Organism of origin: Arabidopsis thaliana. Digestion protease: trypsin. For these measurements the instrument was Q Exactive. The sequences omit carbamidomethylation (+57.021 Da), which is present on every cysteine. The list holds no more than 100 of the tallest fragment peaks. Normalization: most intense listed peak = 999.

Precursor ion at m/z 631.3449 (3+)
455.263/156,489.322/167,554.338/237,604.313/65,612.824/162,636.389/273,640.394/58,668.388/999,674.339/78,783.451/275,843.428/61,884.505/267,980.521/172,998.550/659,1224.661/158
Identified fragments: {"668.388": "b6", "998.550": "y8", "783.451": "y6", "636.389": "y5", "884.505": "y7", "554.338": "b5", "980.521": "y8-18", "489.322": "y4", "612.824": "y10^2+", "1224.661": "y10", "604.313": "y10-17^2+", "640.394": "a6"}
Match: RQAVVNPENTFFSVKR 0.90
Chemical formula: C84H134N26O24
Theoretical neutral mass: 1891.0064 Da
Mass error: +3.4 ppm
Cleavages seen: 7 of 15
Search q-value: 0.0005
Precursor neutral mass: 1891.013 Da